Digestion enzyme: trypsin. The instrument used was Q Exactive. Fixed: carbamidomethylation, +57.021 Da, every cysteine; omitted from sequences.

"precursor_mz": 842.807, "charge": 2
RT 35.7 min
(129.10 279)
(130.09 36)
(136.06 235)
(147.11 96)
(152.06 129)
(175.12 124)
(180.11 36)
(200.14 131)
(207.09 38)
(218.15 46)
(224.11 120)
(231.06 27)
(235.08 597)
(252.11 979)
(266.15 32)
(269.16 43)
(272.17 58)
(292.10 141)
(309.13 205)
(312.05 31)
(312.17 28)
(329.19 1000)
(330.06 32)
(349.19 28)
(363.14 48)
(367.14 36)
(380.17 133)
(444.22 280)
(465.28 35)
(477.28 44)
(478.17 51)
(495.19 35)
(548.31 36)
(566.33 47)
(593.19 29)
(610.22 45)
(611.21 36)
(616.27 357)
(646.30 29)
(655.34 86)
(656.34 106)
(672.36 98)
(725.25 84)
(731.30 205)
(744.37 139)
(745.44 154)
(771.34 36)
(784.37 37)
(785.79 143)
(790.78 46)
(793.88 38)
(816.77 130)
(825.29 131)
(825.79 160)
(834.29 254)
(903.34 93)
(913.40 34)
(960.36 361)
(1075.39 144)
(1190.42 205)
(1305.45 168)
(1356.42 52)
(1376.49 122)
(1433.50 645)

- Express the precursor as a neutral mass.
  1683.599 Da, i.e. (m/z − 1.00728) × 2.

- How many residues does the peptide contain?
  Peptide length = 17 residues.

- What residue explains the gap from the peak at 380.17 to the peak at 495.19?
  For a gap of 115.02, the match is aspartate (D), with residue mass 115.03.

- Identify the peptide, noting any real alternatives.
  NHGADDDGGDDGDDGPR - high, 99%

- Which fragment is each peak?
  175.12 → y(1)+
224.11 → a(2)+
231.06 → internal DD
235.08 → b(2)-NH3+
252.11 → b(2)+
272.17 → y(2)+
292.10 → b(3)-NH3+
309.13 → b(3)+
312.17 → y(3)-NH3+
329.19 → y(3)+
363.14 → b(4)-NH3+
380.17 → b(4)+
444.22 → y(4)+
478.17 → b(5)-NH3+
495.19 → b(5)+
610.22 → b(6)+
616.27 → y(6)+
725.25 → b(7)+
731.30 → y(7)+
785.79 → y(16)++
834.29 → precursor-NH3++
903.34 → y(9)+
960.36 → y(10)+
1075.39 → y(11)+
1190.42 → y(12)+
1305.45 → y(13)+
1356.42 → b(14)+
1376.49 → y(14)+
1433.50 → y(15)+

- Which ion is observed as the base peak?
  m/z 329.19 is due to y(3)+, that is, the last 3 residues (GPR), charge 1+.

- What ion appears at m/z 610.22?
  Peak at m/z 610.22, assigned b(6)+: the first 6 residues (NHGADD), charge 1+.